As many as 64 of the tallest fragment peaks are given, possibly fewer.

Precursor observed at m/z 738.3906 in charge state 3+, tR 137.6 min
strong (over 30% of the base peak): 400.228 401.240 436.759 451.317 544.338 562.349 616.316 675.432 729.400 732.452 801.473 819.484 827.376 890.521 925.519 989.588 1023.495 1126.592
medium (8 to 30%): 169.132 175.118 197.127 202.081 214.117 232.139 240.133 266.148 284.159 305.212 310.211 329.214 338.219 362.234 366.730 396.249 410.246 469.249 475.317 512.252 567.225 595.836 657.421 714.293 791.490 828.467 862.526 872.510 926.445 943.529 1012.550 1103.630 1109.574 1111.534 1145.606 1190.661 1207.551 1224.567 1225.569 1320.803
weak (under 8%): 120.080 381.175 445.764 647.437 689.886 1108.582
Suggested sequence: [TMTpro]-GLSLGSAVNSPVLFS[Phospho]PAGR, confident
Modifications: a TMTpro tag on the N-terminus and phosphorylation on S15
Theoretical neutral mass: 2212.1578 Da
Observed mass: 2212.150 Da
Peak identities:
120.080 imm(F)
169.132 int(PV-28)
175.118 y1
197.127 int(PV)
202.081 int(NS)
214.117 int(VN)
232.139 y2
266.148 int(SPV-18)
284.159 int(SPV)
305.212 tag ion
310.211 int(PVL)
362.234 b1
400.228 y4
469.249 y5-98
475.317 b2
512.252 y9^2
544.338 b3-18
562.349 b3
567.225 y5
616.316 y6-98
647.437 a4
657.421 b4-18
675.432 b4
714.293 y6
729.400 y7-98
732.452 b5
791.490 a6
801.473 b6-18
819.484 b6
827.376 y7
828.467 y8-98
862.526 a7
872.510 b7-18
890.521 b7
925.519 y9-98
926.445 y8
989.588 b8
1012.550 y10-98
1023.495 y9
1103.630 b9
1126.592 y11-98
1190.661 b10
1207.551 y11-17
1224.567 y11
1225.569 y11 iso1

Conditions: Recorded for this sample: fraction: 7. The proteins were cleaved with trypsin. Fragmentation type: HCD.